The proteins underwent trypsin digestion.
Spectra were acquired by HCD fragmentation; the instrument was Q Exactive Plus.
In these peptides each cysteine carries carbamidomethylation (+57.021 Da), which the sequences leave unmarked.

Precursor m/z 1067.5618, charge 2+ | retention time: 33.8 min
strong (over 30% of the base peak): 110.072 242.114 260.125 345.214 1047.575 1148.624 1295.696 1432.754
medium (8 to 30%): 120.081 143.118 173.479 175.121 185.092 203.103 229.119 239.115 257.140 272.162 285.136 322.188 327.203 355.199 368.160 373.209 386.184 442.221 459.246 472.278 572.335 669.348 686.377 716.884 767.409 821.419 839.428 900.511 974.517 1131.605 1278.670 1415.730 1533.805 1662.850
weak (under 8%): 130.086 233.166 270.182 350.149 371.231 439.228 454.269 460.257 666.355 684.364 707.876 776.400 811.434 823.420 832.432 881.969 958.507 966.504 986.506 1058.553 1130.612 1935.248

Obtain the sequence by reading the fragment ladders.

For the precursor at m/z 1067.5618 in charge state 2+, the neutral mass is 2133.109 Da.

y ions: C-terminus first, starting mass water plus a proton (19.018):
y1 175.121: +156.103 = R
y2 322.188: +147.067 = F
y3 459.246: +137.058 = H
y4 572.335: +113.089 = L/I
y5 686.377: +114.042 = N
y 900.511: +214.134 = maybe L/I + T; order not shown
y 1047.575: +147.064 = F
y 1148.624: +101.049 = T
y 1295.696: +147.072 = F
y 1432.754: +137.058 = H
y 1533.805: +101.051 = T
y 1662.850: +129.045 = E
How far from the last y ion to MH+? 471.27 = a gap, left open

With a proton (1.007) as the starting point, the b ladder from the N-terminus reads:
b2 203.103: +202.096 = maybe A + M, or T + T; order not shown
b3 260.125: +57.022 = G
b4 373.209: +113.084 = L/I
b5 472.278: +99.069 = V
b 839.428: +367.150 = a gap, left open
b 986.506: +147.078 = F

Reading, N- to C-terminus: [202.096]GLVETHFTF[214.134]NLHFR (unresolved stretches are given as masses). Leu and Ile weigh the same, so both are written L.

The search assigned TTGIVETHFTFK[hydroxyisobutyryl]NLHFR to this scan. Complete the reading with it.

TT weighs 202.095, for the gap of 202.096.
K[hydroxyisobutyryl] weighs 214.132, for the gap of 214.134.
Peptide mass: 2133.101 Da (calculated).

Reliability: 90%
Explained peaks: 110.07 -> Imm-H, 120.08 -> Imm-F, 175.12 -> y1, 185.09 -> b2-H2O, 203.10 -> b2, 229.12 -> internal VE, 239.12 -> internal TH, 242.11 -> b3-H2O, 257.14 -> internal HF-CO, 260.13 -> b3, 270.18 -> internal GIV, 272.16 -> internal TGI, 285.14 -> internal HF, 322.19 -> y2, 345.21 -> a4, 350.15 -> internal ETH-H2O, 355.20 -> b4-H2O, 368.16 -> internal ETH, 371.23 -> internal TGIV, 373.21 -> b4, 386.18 -> internal THF, 442.22 -> y3-NH3, 454.27 -> b5-H2O, 459.25 -> y3, 472.28 -> b5, 572.34 -> y4, 669.35 -> y5-NH3, 684.36 -> b7-H2O, 686.38 -> y5, 707.88 -> y10-H2O^2, 716.88 -> y10^2, 767.41 -> y11^2, 811.43 -> a8, 821.42 -> b8-H2O, 823.42 -> y12-NH3^2, 839.43 -> b8, 900.51 -> y6, 958.51 -> a9, 966.50 -> y15^2, 986.51 -> b9, 1047.58 -> y7, 1058.55 -> precursor-H2O^2, 1130.61 -> y8-H2O, 1131.61 -> y8-NH3, 1148.62 -> y8, 1278.67 -> y9-NH3, 1295.70 -> y9, 1415.73 -> y10-NH3, 1432.75 -> y10, 1533.81 -> y11, 1662.85 -> y12